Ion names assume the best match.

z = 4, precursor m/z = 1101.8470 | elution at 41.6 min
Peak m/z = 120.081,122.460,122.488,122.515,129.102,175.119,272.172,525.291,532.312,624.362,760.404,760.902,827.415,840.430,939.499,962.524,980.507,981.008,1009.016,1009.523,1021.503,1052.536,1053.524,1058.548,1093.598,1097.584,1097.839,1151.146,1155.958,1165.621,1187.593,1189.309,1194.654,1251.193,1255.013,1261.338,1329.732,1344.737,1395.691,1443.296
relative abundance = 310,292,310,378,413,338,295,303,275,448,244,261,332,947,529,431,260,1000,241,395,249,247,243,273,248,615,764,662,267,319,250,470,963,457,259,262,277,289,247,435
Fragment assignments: 175.119 (y1); 525.291 (y5); 624.362 (y6); 840.430 (y8); 939.499 (y9); 1151.146 (y21(2+)); 1194.654 (y22(2+)); 1251.193 (y23(2+)); 1443.296 (y26(2+)); 962.524 (y26(3+)); 532.312 (b5); 1058.548 (b9); 1187.593 (b10); 760.404 (b13(2+)); 1009.016 (b17(2+)); 1052.536 (b18(2+)); 1155.958 (b30(3+)); 1093.598 (y20-H2O(2+)); 1097.584 (precursor-NH3(4+)); 120.081 (immonium F); 760.902 (b13(2+) M+1); 1009.523 (b17(2+) M+1); 1097.839 (precursor-NH3(4+) M+1)
Leading candidate: FTGLLIEHFEGKFPTWLSPEQVRVLPISDKVTDVAAAHR (good, 90%)
Elemental formula: C204H315N53O56 | Mass error: +3.6 ppm | Share of listed intensity explained: 63% | Bonds covered: 12 of 38 | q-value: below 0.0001 | Protein's organism: Akkermansia muciniphila | Measured neutral mass: 4403.359 Da | Residues the ladder does not order: F1-L5, I6-F9, G11-F13, P14-W16, P19-K30, T32-D33, A35-H38

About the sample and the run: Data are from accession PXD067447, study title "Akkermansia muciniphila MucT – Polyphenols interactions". The sample was prepared from Akkermansia muciniphila ATCC BAA-835. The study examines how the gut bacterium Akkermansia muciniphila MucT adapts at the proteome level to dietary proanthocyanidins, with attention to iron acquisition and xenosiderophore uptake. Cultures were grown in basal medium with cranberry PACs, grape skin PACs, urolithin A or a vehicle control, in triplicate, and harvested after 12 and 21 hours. The sample: strain: MucT (ATCC BAA-835); material: cells; medium: basal medium; treatment: vehicle control; time: 21 h. Peptides were generated by digestion with trypsin. Peptides were fragmented with HCD and the spectra were recorded on Orbitrap Exploris 480.